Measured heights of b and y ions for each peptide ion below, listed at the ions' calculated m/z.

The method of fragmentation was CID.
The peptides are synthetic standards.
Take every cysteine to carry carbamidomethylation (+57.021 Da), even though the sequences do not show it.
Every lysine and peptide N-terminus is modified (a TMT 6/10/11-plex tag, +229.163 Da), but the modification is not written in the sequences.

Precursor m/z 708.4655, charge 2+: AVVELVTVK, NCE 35
1115.724	20.0 y8
1040.655	23.0 b8
1016.655	33.0 y7
941.587	23.0 b7
917.587	35.0 y6
840.539	45.0 b6
788.544	34.0 y5
741.471	53.0 b5
675.460	100.0 y4
628.387	59.0 b4
576.392	61.0 y3
558.365	87.0 y8++
508.831	7.0 y7++
499.344	35.0 b3
475.344	25.0 y2
459.297	4.0 y6++
400.276	40.0 b2
394.776	1.0 y5++
376.276	95.0 y1
301.207	32.0 b1

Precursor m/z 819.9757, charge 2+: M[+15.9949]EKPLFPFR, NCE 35
1464.833	30.0 b8
1262.746	38.0 y8
1220.711	35.0 b6
1133.703	88.0 y7
1073.643	12.0 b5
960.559	3.0 b4
863.506	24.0 b3
776.445	79.0 y6
732.920	28.0 b8++
679.393	3.0 y5
659.386	6.0 b7++
631.877	11.0 y8++
610.859	18.0 b6++
567.355	100.0 y7++
566.309	25.0 y4
537.325	1.0 b5++
506.248	31.0 b2
419.240	33.0 y3
377.206	16.0 b1
322.187	3.0 y2

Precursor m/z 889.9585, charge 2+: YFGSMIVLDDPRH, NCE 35
1623.840	2.0 b12
1386.683	1.0 y12
1370.686	100.0 b10
1255.659	14.0 b9
1239.615	1.0 y11
1140.632	3.0 b8
1027.548	5.0 b7
928.480	4.0 b6
851.437	1.0 y7
815.396	3.0 b5
812.424	12.0 b12++
752.369	1.0 y6
684.355	1.0 b4
540.302	2.0 b2
524.258	2.0 y4
409.231	58.0 y3
393.234	1.0 b1

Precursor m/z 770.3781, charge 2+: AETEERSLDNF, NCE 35
1239.549	2.0 y10
1110.506	5.0 y9
1009.458	1.0 y8
880.416	12.0 y7
789.383	7.0 b5
751.373	5.0 y6
687.839	9.0 b10++
660.340	16.0 b4
630.817	100.0 b9++
595.272	5.0 y5
573.304	3.0 b8++
531.298	3.0 b3
516.762	2.0 b7++
508.240	2.0 y4
473.246	4.0 b6++
430.250	5.0 b2
301.207	2.0 b1

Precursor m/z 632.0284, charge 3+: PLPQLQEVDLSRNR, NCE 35
1249.699	34.0 b9
1134.672	3.0 b8
1116.576	1.0 y9
1035.604	15.0 b7
988.517	3.0 y8
906.561	8.0 b6
860.483	54.0 b13++
859.474	10.0 y7
803.462	14.0 b12++
784.431	8.0 y13++
778.502	22.0 b5
760.406	7.0 y6
727.889	49.0 y12++
665.418	47.0 b4
645.379	18.0 y5
615.333	11.0 y10++
558.791	5.0 y9++
537.360	3.0 b3
532.295	5.0 y4
494.762	5.0 y8++
445.263	2.0 y3
440.307	57.0 b2
430.241	35.0 y7++
380.707	5.0 y6++
323.193	100.0 y5++
289.162	5.0 y2
266.651	2.0 y4++
223.135	1.0 y3++

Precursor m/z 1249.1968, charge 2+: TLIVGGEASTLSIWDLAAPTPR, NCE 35
1957.084	16.0 b17
1941.008	66.0 y19
1886.047	12.0 b16
1841.939	100.0 y18
1784.918	29.0 y17
1772.963	60.0 b15
1727.896	14.0 y16
1657.936	9.0 b14
1598.854	48.0 y15
1527.817	48.0 y14
1471.857	7.0 b13
1440.785	28.0 y13
1358.773	18.0 b12
1339.737	21.0 y12
1271.741	14.0 b11
1226.653	89.0 y11
1158.657	16.0 b10
1139.621	12.0 y10
1084.092	3.0 y21++
1057.609	19.0 b9
1027.549	14.0 y20++
1026.537	41.0 y9
971.007	11.0 y19++
970.577	32.0 b8
921.473	2.0 y18++
899.540	46.0 b7
892.963	1.0 y17++
864.452	2.0 y16++
840.457	16.0 y8
770.497	13.0 b6
764.412	1.0 y14++
725.430	89.0 y7
720.896	2.0 y13++
713.476	19.0 b5
670.372	1.0 y12++
656.454	60.0 b4
613.830	2.0 y11++
612.346	14.0 y6
557.386	72.0 b3
541.309	20.0 y5
470.272	15.0 y4
444.302	35.0 b2